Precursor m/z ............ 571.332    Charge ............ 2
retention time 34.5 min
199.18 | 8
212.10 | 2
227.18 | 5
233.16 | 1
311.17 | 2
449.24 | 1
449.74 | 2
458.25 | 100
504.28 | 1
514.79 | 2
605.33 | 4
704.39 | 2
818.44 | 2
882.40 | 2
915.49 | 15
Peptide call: LLPNVTTVER, probability 99%
Elemental formula: C50H88N14O16 | Share of listed intensity explained: 98% | Bonds covered: 6 of 9 | Precursor neutral mass: 1140.649 Da
Peak labels: a2 199.18 | PN internal 212.10 | b2 227.18 | PNV internal 311.17 | y8-H2O 2+ 449.24 | y8-NH3 2+ 449.74 | y8 2+ 458.25 | y4 504.28 | y9 2+ 514.79 | y5 605.33 | y6 704.39 | y7 818.44 | y8 915.49

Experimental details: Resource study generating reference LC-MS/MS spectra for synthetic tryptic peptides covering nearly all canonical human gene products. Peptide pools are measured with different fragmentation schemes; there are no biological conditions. Dissociation method: HCD. Sample: chemically synthesised peptides.